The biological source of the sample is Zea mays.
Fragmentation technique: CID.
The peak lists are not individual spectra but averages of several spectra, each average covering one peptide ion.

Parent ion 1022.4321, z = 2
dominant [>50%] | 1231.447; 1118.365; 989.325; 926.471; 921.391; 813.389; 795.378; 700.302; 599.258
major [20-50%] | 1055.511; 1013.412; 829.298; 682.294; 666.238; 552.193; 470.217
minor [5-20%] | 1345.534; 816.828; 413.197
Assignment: DSPLGETILEC[+57.0215]YNC[+57.0215]GC[+57.0215]R
Certainty: confident, 99%
Close rivals: n/a
Modifications: carbamidomethylation on C11, carbamidomethylation on C14 and carbamidomethylation on C16
Chemical formula: C82H130N24O31S3
Calculated monoisotopic mass: 2042.8496 Da
Matched intensity: 97%
Marked peaks: {"552.193": "y4", "666.238": "y5", "829.298": "y6", "989.325": "y7", "1118.365": "y8", "1231.447": "y9", "921.391": "y15++", "413.197": "b4", "470.217": "b5", "599.258": "b6", "700.302": "b7", "813.389": "b8", "926.471": "b9", "1055.511": "b10", "682.294": "b7-H2O", "795.378": "b8-H2O", "1013.412": "prec-H2O++"}